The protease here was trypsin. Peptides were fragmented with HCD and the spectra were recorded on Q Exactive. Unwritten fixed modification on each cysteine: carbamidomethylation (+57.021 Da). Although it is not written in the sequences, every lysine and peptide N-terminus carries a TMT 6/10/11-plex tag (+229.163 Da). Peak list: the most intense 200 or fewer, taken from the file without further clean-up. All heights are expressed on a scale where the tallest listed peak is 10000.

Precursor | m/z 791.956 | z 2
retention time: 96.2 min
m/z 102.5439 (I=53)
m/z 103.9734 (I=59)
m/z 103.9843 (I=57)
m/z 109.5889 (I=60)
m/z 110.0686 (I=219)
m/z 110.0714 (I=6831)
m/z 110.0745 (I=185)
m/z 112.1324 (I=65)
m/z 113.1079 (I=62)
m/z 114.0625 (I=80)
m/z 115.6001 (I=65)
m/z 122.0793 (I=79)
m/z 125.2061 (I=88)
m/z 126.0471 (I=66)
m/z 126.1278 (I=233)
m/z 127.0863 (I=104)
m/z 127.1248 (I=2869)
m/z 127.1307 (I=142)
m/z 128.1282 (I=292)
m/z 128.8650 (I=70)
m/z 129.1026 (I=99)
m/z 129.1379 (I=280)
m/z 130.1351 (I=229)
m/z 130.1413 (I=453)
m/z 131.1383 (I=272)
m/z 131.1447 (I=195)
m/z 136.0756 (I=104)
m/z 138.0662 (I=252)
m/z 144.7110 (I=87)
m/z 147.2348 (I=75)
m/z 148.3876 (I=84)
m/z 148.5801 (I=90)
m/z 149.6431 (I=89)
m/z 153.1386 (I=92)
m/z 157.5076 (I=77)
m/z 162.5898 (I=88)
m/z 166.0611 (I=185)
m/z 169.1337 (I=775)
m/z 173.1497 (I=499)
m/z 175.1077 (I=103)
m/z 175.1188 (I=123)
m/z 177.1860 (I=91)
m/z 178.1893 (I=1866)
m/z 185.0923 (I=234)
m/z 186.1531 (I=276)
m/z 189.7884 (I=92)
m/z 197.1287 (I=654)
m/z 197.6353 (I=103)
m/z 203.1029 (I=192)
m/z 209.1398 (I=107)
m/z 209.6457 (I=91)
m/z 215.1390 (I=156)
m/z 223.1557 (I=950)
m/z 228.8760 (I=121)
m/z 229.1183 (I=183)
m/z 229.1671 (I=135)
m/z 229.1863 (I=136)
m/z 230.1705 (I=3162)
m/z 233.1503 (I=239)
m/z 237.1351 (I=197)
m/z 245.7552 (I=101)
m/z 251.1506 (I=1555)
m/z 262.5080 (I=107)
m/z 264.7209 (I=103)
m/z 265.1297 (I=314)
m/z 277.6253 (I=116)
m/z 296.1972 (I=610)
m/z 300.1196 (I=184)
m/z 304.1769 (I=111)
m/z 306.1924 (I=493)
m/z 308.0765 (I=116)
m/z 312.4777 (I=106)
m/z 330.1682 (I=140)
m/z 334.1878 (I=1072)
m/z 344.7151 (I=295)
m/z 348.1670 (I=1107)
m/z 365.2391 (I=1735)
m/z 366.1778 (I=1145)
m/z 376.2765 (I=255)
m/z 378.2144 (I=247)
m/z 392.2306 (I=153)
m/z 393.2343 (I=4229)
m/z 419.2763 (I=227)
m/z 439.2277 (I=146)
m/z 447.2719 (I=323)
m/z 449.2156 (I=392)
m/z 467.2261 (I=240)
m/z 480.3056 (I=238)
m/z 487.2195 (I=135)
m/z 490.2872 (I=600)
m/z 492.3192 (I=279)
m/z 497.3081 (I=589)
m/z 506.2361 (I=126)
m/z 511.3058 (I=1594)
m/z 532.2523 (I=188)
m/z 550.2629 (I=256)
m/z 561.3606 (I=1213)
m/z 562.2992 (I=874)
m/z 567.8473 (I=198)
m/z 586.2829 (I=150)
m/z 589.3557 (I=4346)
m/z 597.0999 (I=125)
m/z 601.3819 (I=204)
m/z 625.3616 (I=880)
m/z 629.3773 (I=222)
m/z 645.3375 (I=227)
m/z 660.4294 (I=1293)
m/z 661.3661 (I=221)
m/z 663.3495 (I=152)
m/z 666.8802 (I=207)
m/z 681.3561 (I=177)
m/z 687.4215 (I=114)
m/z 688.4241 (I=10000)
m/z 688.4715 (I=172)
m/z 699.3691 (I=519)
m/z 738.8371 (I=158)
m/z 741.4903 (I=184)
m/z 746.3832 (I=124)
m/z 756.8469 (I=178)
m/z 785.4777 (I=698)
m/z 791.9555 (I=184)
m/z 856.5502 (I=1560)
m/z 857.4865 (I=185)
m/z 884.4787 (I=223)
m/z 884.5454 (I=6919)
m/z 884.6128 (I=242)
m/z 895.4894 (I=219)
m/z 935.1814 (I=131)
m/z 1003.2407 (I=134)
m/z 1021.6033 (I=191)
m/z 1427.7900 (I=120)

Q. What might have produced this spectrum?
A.
- YPVVPVHLDTTI	secure

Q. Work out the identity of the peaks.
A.
110.07,immonium H
126.13,reporter ion
127.12,reporter ion
127.13,reporter ion
128.13,reporter ion
129.14,reporter ion
130.14,reporter ion
130.14,reporter ion
131.14,reporter ion
131.14,reporter ion
136.08,immonium Y
169.13,internal PV-CO
175.11,internal TT-CO
185.09,internal TT-H2O
197.13,internal PV
203.10,internal TT
209.14,internal VH-CO
215.14,y(2)-H2O
223.16,internal HL-CO
229.12,internal LD
230.17,tag ion
233.15,y(2)
237.14,internal VH
251.15,internal HL
296.20,internal PVV
330.17,internal LDT
334.19,internal PVH
365.24,a(1)
366.18,internal HLD
393.23,b(1)
447.27,internal PVHL
467.23,internal HLDT
490.29,b(2)
492.32,internal PVVPV
511.31,b(7)++
561.36,a(3)
562.30,internal PVHLD
567.85,b(8)++
589.36,b(3)
625.36,b(9)++
629.38,internal PVVPVH
660.43,a(4)
663.35,internal PVHLDT
666.88,b(10)-H2O++
681.36,y(6)-H2O
688.42,b(4)
699.37,y(6)
785.48,b(5)
791.96,prec++
856.55,a(6)
884.55,b(6)
895.49,y(8)
1021.60,b(7)

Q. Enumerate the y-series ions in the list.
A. y2, y6 and y8.

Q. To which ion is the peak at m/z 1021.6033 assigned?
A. m/z 1021.6033 is assigned as b(7), that is, the first 7 residues (YPVVPVH), charge 1+.